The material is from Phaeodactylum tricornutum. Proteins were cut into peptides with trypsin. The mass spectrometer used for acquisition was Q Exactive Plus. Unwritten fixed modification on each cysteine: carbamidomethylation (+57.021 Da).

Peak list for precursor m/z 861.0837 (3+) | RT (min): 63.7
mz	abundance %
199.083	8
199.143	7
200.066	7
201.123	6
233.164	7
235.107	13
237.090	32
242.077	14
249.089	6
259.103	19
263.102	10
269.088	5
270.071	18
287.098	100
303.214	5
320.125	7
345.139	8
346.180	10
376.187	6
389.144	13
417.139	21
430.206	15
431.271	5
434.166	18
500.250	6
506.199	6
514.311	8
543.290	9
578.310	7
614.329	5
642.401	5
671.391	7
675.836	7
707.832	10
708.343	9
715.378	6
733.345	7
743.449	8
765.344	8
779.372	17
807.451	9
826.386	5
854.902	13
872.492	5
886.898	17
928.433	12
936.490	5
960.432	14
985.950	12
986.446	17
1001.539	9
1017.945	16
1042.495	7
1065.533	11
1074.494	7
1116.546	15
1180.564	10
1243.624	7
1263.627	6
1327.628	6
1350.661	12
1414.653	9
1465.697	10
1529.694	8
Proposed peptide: VVM[Oxidation]TASGSVTGADFSTFKPGFQIAM[Oxidation] 0.60
Ion assignments:
237.090 → y2+
779.372 → y7+
199.143 → b2+
346.180 → b3+
1116.546 → b22++
715.378 → y7-CH4SO+
500.250 → b5-H2O+